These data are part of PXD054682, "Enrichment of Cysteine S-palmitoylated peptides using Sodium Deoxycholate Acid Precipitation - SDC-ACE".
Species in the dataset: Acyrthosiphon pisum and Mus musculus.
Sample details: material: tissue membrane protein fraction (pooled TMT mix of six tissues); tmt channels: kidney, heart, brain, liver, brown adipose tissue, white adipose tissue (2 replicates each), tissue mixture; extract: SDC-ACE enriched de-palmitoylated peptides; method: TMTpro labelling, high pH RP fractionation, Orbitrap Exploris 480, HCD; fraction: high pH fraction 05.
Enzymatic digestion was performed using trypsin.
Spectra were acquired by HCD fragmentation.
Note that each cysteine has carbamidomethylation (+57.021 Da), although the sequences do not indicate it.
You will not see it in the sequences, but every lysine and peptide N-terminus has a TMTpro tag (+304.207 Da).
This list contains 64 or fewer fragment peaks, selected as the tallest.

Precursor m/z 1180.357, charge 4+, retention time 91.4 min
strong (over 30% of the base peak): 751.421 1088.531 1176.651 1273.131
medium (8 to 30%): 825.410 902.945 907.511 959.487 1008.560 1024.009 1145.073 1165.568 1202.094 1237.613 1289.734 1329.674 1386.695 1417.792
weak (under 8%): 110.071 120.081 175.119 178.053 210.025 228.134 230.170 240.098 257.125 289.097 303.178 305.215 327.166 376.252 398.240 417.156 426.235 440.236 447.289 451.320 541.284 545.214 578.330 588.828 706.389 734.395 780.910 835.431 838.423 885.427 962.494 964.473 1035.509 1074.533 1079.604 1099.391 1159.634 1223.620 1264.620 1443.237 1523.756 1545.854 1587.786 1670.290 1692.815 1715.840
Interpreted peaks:
175.119 → y1 +R
303.178 → y2 +Q
440.236 → y3 +H
541.284 → y4 +T
751.421 → y6 +PI
907.511 → y8 +GV
1008.560 → y9 +T
1079.604 → y10 +A
1176.651 → y11 +P
588.828 → y11^2+
1289.734 → y12 +L
1417.792 → y13 +Q
1545.854 → y14 +Q
376.252 → b1 +A
447.289 → b2 +A
578.330 → b3 +M
706.389 → b4 +Q
835.431 → b5 +E
964.473 → b6 +E
1035.509 → b7 +A
780.910 → b11^2+
838.423 → b12^2+ +D
902.945 → b13^2+ +E
959.487 → b14^2+ +I
1024.009 → b15^2+ +E
1088.531 → b16^2+ +E
1145.073 → b17^2+ +L
1202.094 → b18^2+ +N
1237.613 → b19^2+ +A
1273.131 → b20^2+ +A
1329.674 → b21^2+ +I
1386.695 → b22^2+ +N
1443.237 → b23^2+ +L
734.395 → y6-NH3
1264.620 → b20-NH3^2+
228.134 → int(LN)
257.125 → int(QQ)
289.097 → int(CQ)
327.166 → int(PATG)
417.156 → int(CQQ)
426.235 → int(PATGV)
545.214 → int(CQQQ)
110.071 → imm. H
305.215 → cleaved tag
Peptide call: AAMQEEAQQLRDEIEELNAAINLCQQQLPATGVPITHQR [99%]
Mods: only the fixed ones
Elemental formula: C193[13C]7H330N58[15N]2O67S2
Monoisotopic mass: 4717.3877 Da
Share of listed intensity explained: 85%
Bond coverage: 32 of 38
Source protein: Carbohydrate-responsive element-binding protein (Mlxipl, Q99MZ3)
Organism: Mus musculus
Neutral mass: 4717.399 Da